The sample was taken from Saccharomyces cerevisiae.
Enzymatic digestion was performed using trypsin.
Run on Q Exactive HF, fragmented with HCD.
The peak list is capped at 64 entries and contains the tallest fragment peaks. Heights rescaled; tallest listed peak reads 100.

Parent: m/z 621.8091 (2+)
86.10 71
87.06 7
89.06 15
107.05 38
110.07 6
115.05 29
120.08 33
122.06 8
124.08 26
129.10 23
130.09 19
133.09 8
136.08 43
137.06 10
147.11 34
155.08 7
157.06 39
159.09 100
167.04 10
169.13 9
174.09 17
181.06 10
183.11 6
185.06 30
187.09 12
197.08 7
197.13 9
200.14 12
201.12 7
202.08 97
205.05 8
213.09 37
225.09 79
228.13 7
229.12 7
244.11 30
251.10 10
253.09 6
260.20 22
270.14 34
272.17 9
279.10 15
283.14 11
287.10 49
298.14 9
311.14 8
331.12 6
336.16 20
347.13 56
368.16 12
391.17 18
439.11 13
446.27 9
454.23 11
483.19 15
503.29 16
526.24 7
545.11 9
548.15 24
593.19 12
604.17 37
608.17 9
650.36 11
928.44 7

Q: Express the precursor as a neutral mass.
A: The value is 1241.604 Da, the product of (m/z − 1.00728) and 2.

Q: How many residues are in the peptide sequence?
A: It contains 10 residues.

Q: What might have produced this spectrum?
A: SNIDYFGWIK
Estimated confidence: secure, 99%

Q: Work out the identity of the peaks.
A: 86.10 -> imm(L/I), 87.06 -> imm(N), 120.08 -> imm(F), 129.10 -> y(1)-H2O, 130.09 -> y(1)-NH3, 136.08 -> imm(Y), 147.11 -> y(1), 159.09 -> imm(W), 174.09 -> a(2), 185.06 -> b(2)-NH3, 202.08 -> b(2), 260.20 -> y(2), 298.14 -> b(3)-NH3, 368.16 -> YFG internal, 391.17 -> FGW internal, 446.27 -> y(3), 483.19 -> DYFG internal, 503.29 -> y(4), 650.36 -> y(5), 928.44 -> y(7)

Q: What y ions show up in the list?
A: y1, y2, y3, y4, y5 and y7.